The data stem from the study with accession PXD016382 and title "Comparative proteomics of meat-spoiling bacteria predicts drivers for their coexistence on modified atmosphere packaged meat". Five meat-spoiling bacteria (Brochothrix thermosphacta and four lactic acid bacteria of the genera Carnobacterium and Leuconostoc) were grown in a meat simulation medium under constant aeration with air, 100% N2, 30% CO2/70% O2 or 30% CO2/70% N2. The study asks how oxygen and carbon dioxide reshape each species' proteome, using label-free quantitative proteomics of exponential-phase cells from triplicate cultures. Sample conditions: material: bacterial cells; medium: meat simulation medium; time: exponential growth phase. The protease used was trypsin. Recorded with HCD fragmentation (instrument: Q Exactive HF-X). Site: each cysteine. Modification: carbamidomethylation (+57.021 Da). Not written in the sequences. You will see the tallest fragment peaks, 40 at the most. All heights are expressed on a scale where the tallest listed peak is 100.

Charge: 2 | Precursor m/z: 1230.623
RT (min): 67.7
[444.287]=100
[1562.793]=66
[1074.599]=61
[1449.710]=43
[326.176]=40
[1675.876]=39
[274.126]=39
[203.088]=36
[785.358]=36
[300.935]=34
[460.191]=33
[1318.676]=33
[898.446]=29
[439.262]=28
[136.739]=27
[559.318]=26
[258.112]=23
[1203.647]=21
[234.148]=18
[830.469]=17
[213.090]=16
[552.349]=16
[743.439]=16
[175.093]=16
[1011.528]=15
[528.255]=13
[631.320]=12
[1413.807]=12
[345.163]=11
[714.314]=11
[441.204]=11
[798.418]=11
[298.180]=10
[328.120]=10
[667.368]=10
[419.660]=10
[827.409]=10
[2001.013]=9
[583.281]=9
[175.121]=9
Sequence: AMAADPDIILMDEPFSALDPISK - 99%
Elemental formula: C109H174N24O36S2; Calculated monoisotopic mass: 2459.1964 Da; Explained intensity: 83%; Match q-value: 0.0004; Neutral mass: 2459.231 Da
Assigned peaks: a_2+ (175.093), b_2+ (203.088), DP internal (213.090), y_2+ (234.148), AAD internal (258.112), b_3+ (274.126), PIS internal (298.180), PDI internal (326.176), DPD internal (328.120), b_4+ (345.163), PDII internal (439.262), DPDI internal (441.204), y_4+ (444.287), b_5+ (460.191), PDIIL internal (552.349), y_5+ (559.318), PFSALD internal (631.320), y_7+ (743.439), b_8+ (785.358), y_8+ (830.469), b_9+ (898.446), b_10+ (1011.528), y_10+ (1074.599), y_11+ (1203.647), y_12+ (1318.676), y_13+ (1449.710), y_14+ (1562.793), y_15+ (1675.876)